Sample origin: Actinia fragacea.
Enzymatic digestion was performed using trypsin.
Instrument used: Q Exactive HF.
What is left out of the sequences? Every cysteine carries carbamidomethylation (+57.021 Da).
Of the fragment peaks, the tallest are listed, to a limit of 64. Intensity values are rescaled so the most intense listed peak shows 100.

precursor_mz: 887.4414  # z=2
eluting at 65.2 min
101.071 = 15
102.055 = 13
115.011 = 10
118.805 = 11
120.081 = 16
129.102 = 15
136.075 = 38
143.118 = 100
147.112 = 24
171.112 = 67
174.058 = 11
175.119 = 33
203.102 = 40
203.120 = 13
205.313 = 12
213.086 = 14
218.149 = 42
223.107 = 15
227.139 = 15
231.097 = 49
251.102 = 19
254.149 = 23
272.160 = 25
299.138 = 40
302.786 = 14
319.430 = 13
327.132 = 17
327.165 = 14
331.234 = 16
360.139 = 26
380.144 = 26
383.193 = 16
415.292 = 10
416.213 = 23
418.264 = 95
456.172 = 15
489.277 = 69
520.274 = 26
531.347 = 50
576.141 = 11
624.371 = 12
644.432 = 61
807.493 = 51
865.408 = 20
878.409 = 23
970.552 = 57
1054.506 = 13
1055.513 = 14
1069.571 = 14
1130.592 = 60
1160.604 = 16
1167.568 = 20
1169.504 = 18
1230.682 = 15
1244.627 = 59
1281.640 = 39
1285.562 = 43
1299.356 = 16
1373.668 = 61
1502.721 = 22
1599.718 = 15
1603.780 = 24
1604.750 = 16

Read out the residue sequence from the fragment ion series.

Precursor at m/z 887.4414 and 2+, hence neutral mass 1772.868 Da.

The y ions, taken from the C-terminus, build up from water plus a proton (19.018):
y1 147.112: +128.094 = K
y2 218.149: +71.037 = A
y3 331.234: +113.085 = L/I
y4 418.264: +87.030 = S
y5 531.347: +113.083 = L/I
y6 644.432: +113.085 = L/I
y7 807.493: +163.061 = Y
y8 970.552: +163.059 = Y
y9 1130.592: +160.040 = C(+57.02)
y10 1244.627: +114.035 = N
y11 1373.668: +129.041 = E
y12 1502.721: +129.053 = E
y13 1603.780: +101.059 = T
Remaining mass between the last y ion and MH+: 170.10 = maybe A + V, or G + L/I; order not shown

b series (read from the N-terminus; start 1.007, a proton):
b2 171.112: +170.105 = maybe A + V, or G + L/I; order not shown
b3 272.160: +101.048 = T

The steps fix <170.105>TEENCYYLLSLAK, where a mass stands for residues that they leave open. L = Leu or Ile.

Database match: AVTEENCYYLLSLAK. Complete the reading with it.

AV weighs 170.106, for the gap of 170.105.
Whole peptide: calculated 1772.865 Da, measured 1772.868.

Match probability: 99%
Identified fragments: imm(E) at 102.055, y1-H2O+ at 129.102, imm(Y) at 136.075, a2+ at 143.118, y1+ at 147.112, b2+ at 171.112, internal TE-CO at 203.102, internal TE-H2O at 213.086, y2+ at 218.149, internal TE at 231.097, b3-H2O+ at 254.149, b3+ at 272.160, internal YY-CO at 299.138, internal YY at 327.132, y3+ at 331.234, internal TEE at 360.139, b4-H2O+ at 383.193, y4+ at 418.264, y5+ at 531.347, y6+ at 644.432, y7+ at 807.493, y8+ at 970.552, y9+ at 1130.592, y10+ at 1244.627, y11+ at 1373.668, y12+ at 1502.721, y13+ at 1603.780